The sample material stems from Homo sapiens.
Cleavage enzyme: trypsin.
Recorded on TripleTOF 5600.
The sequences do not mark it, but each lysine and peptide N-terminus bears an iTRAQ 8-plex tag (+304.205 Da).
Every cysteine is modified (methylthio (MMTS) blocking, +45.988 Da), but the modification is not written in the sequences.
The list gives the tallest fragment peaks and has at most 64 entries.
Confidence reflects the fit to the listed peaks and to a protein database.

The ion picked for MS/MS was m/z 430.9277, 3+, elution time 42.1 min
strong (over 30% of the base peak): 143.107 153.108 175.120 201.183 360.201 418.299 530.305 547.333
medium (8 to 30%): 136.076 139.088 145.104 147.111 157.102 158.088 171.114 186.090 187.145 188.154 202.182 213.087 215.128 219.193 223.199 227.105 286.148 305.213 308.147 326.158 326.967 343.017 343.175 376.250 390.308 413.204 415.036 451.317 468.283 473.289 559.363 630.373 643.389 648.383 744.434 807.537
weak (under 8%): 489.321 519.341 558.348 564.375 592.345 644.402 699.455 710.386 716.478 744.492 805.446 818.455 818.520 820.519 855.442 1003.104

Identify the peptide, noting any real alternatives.
LETLGIGQR (99%)

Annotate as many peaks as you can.
175.120 y1 | 360.201 y3 | 473.289 y4 | 530.305 y5 | 643.389 y6 | 744.434 y7 | 418.299 b1 | 547.333 b2 | 648.383 b3 | 286.148 y2-NH3 | 343.175 y3-NH3 | 630.373 b3-H2O | 390.308 a1 | 519.341 a2 | 171.114 int(LG) | 305.213 whole tag